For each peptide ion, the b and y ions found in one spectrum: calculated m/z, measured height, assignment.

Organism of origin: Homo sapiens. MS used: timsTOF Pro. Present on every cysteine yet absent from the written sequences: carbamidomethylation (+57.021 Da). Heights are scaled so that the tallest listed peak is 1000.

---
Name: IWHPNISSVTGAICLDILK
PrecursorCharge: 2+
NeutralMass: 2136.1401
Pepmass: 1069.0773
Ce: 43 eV
peaks:
  437.2296: 1000  # b3
  488.3079: 1000  # y4
  601.3920: 660  # y5
  761.4093: 713  # b6
  761.4226: 660  # y6
  848.4413: 245  # b7
  1103.6129: 521  # y10

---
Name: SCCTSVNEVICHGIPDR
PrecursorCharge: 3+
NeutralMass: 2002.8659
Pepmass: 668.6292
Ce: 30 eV
peaks:
  248.0699: 648  # b2
  290.1459: 329  # y2
  347.6852: 487  # y6 2+
  387.1987: 517  # y3
  408.1006: 319  # b3
  427.7005: 270  # y7 2+
  484.2426: 355  # y8 2+
  500.2827: 303  # y4
  509.1483: 253  # b4
  533.7767: 247  # y9 2+
  557.3042: 224  # y5
  596.1803: 332  # b5
  598.2980: 418  # y10 2+
  655.3195: 280  # y11 2+
  694.3631: 30  # y6
  704.8537: 388  # y12 2+
  748.3698: 767  # y13 2+
  798.8936: 1000  # y14 2+
  809.2916: 191  # b7
  809.3445: 424  # b14 2+
  854.3937: 375  # y7
  878.9089: 655  # y15 2+
  938.3342: 145  # b8
  967.4778: 33  # y8
  1066.5463: 214  # y9
  1195.5889: 237  # y10

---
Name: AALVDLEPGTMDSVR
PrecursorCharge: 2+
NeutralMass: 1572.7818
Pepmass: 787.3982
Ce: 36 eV
peaks:
  256.1656: 135  # b3
  274.1874: 30  # y2
  355.2340: 139  # b4
  361.2194: 46  # y3
  470.2609: 212  # b5
  476.2463: 58  # y4
  583.3450: 191  # b6
  607.2868: 49  # y5
  708.3345: 35  # y6
  712.3876: 59  # b7
  765.3560: 164  # y7
  809.4404: 56  # b8
  862.4088: 1000  # y8
  866.4618: 58  # b9
  991.4513: 195  # y9
  1104.5354: 19  # y10
  1219.5624: 42  # y11
  1300.6089: 39  # b13
  1318.6307: 5  # y12
  1431.7148: 26  # y13

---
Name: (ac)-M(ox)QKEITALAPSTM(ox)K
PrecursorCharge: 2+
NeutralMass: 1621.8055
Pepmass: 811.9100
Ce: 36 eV
peaks:
  395.1959: 581  # y3
  446.2068: 949  # b3
  482.2279: 390  # y4
  575.2494: 485  # b4
  579.2807: 794  # y5
  650.3178: 1000  # y6
  688.3334: 441  # b5
  763.4019: 154  # y7
  789.3811: 485  # b6
  834.4390: 448  # y8
  860.4182: 478  # b7
  935.4866: 368  # y9
  973.5023: 213  # b8
  1044.5394: 757  # b9
  1048.5707: 331  # y10
  1177.6133: 66  # y11

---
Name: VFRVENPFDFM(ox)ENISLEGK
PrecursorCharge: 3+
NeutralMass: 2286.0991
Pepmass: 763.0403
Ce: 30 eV
peaks:
  333.1768: 75  # y3
  403.2452: 267  # b3
  421.7296: 112  # b7 2+
  446.2609: 379  # y4
  495.2638: 522  # b8 2+
  533.2930: 1000  # y5
  552.7773: 528  # b9 2+
  631.3562: 497  # b5
  646.3770: 621  # y6
  649.8003: 751  # y11 2+
  699.8292: 863  # b11 2+
  723.3345: 391  # y12 2+
  745.3992: 516  # b6
  760.4199: 335  # y7
  764.3505: 988  # b12 2+
  771.8609: 845  # y13 2+
  821.3719: 665  # b13 2+
  889.4625: 621  # y8
  921.4300: 56  # b15 2+
  942.9379: 435  # y16 2+
  977.9720: 783  # b16 2+
  1036.4979: 211  # y9
  1104.5472: 428  # b9
  1183.5664: 205  # y10

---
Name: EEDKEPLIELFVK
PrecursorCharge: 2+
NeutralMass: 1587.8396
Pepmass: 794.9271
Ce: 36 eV
peaks:
  246.1812: 667  # y2
  259.0925: 467  # b2
  374.1194: 218  # b3
  393.2496: 604  # y3
  502.2144: 222  # b4
  506.3337: 462  # y4
  631.2570: 1000  # b5
  635.3763: 698  # y5
  728.3098: 164  # b6
  748.4603: 293  # y6
  841.3938: 178  # b7
  861.5444: 302  # y7
  954.4778: 324  # b8
  958.5972: 600  # y8
  1083.5204: 769  # b9
  1087.6398: 564  # y9
  1196.6045: 333  # b10
  1343.6730: 147  # b11

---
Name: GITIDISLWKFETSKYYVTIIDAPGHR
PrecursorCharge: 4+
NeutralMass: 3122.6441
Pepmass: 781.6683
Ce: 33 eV
peaks:
  233.6297: 534  # y4 2+
  272.1605: 293  # b3
  369.1993: 625  # y3
  383.2037: 702  # y7 2+
  385.2445: 240  # b4
  466.2521: 668  # y4
  490.2696: 740  # y9 2+
  500.2715: 640  # b5
  537.2892: 457  # y5
  539.8038: 394  # y10 2+
  652.3162: 1000  # y6
  700.3876: 346  # b7
  765.4002: 500  # y7
  860.4694: 91  # b15 2+
  878.4843: 529  # y8
  925.4758: 216  # y16 2+
  979.5320: 207  # y9
  1073.0670: 322  # b18 2+
  1078.6003: 351  # y10
  1123.5908: 452  # b19 2+
  1156.0972: 322  # y19 2+
  1180.1328: 591  # b20 2+
  1241.6637: 346  # y11
  1404.7271: 212  # y12
  1504.8046: 255  # b13

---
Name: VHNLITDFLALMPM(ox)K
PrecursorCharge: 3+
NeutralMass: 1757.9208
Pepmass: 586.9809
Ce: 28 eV
peaks:
  391.2010: 507  # y3
  470.7480: 1000  # b8 2+
  522.2415: 625  # y4
  577.3456: 486  # b5
  619.3506: 403  # b11 2+
  706.3626: 292  # y6
  830.4335: 215  # y14 2+
  940.4887: 389  # b8
  966.5151: 514  # y8
  1124.6099: 194  # b10

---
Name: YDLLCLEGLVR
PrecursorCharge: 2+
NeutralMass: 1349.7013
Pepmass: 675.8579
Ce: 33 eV
peaks:
  274.1874: 469  # y2
  279.0975: 513  # b2
  392.1816: 928  # b3
  444.2929: 379  # y4
  505.2657: 884  # b4
  573.3355: 347  # y5
  665.2963: 173  # b5
  686.4196: 816  # y6
  778.3804: 199  # b6
  846.4502: 1000  # y7
  907.4230: 285  # b7
  959.5342: 433  # y8
  964.4445: 260  # b8
  1072.6183: 274  # y9
  1187.6453: 76  # y10

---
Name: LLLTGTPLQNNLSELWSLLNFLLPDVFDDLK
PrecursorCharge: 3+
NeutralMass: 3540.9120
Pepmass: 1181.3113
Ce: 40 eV
peaks:
  599.3763: 923  # b6
  637.3192: 1000  # y5
  736.3876: 183  # y6
  948.4673: 846  # y8
  1061.5514: 914  # y9
  1174.6354: 87  # y10
  1278.7416: 596  # b12
  1435.7467: 96  # y12

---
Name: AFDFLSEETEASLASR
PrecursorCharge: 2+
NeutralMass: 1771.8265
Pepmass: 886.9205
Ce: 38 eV
peaks:
  333.1881: 1000  # y3
  334.1397: 830  # b3
  446.2722: 647  # y4
  481.2082: 379  # b4
  533.3042: 444  # y5
  594.2922: 987  # b5
  604.3413: 608  # y6
  681.3243: 654  # b6
  733.3839: 497  # y7
  810.3668: 418  # b7
  834.4316: 647  # y8
  939.4094: 366  # b8
  963.4742: 425  # y9
  1092.5167: 732  # y10
  1169.4998: 614  # b10
  1179.5488: 399  # y11
  1292.6328: 255  # y12

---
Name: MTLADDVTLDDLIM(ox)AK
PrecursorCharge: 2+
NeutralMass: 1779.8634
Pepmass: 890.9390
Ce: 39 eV
peaks:
  346.1795: 672  # b3
  365.1853: 606  # y3
  417.2166: 451  # b4
  478.2694: 369  # y4
  532.2436: 1000  # b5
  591.3535: 967  # y5
  647.2705: 541  # b6
  706.3804: 762  # y6
  746.3389: 443  # b7
  821.4073: 615  # y7
  847.3866: 213  # b8
  934.4914: 524  # y8
  960.4706: 188  # b9
  1035.5391: 623  # y9
  1075.4976: 164  # b10
  1134.6075: 951  # y10
  1249.6344: 443  # y11
  1303.6086: 508  # b12
  1364.6614: 500  # y12
  1435.6985: 434  # y13
  1548.7826: 156  # y14

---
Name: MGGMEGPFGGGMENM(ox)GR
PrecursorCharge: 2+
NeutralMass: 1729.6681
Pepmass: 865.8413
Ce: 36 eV
peaks:
  246.0907: 1000  # b3
  377.1312: 542  # b4
  506.1738: 424  # b5
  563.1953: 508  # b6
  622.2614: 280  # y5
  753.3018: 796  # y6
  810.3233: 763  # y7
  864.3379: 610  # b9
  867.3447: 458  # y8
  924.3662: 856  # y9
  978.3808: 186  # b11
  1168.4874: 390  # y11
  1225.5089: 195  # y12
  1238.4639: 212  # b13
  1354.5514: 246  # y13

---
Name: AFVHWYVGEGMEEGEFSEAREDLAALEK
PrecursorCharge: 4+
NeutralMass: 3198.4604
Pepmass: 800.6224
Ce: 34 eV
peaks:
  276.1554: 181  # y2
  318.1812: 54  # b3
  389.2395: 130  # y3
  402.6950: 294  # b6 2+
  452.2292: 162  # b7 2+
  455.2401: 162  # b4
  460.2766: 119  # y4
  480.7400: 203  # b8 2+
  522.7878: 134  # y9 2+
  531.3137: 28  # y5
  545.2612: 261  # b9 2+
  558.3064: 52  # y10 2+
  573.7720: 441  # b10 2+
  622.8277: 209  # y11 2+
  639.2922: 102  # b11 2+
  641.3195: 333  # b5
  644.3978: 151  # y6
  666.3437: 501  # y12 2+
  703.8135: 235  # b12 2+
  739.8779: 127  # y13 2+
  759.4247: 129  # y7
  768.3348: 235  # b13 2+
  796.8456: 324  # b14 2+
  804.3828: 547  # b6
  804.3992: 320  # y14 2+
  832.9099: 611  # y15 2+
  888.4673: 19  # y8
  897.4312: 207  # y16 2+
  903.4512: 339  # b7
  934.9011: 210  # b16 2+
  960.4727: 143  # b8
  961.9525: 1000  # y17 2+
  1027.4728: 134  # y18 2+
  1055.9835: 134  # y19 2+
  1089.5153: 296  # b9
  1120.5048: 127  # y20 2+
  1146.5367: 242  # b10
  1149.0155: 162  # y21 2+
  1198.5498: 166  # y22 2+
  1277.5771: 63  # b11
  1406.6198: 52  # b12
  1535.6624: 117  # b13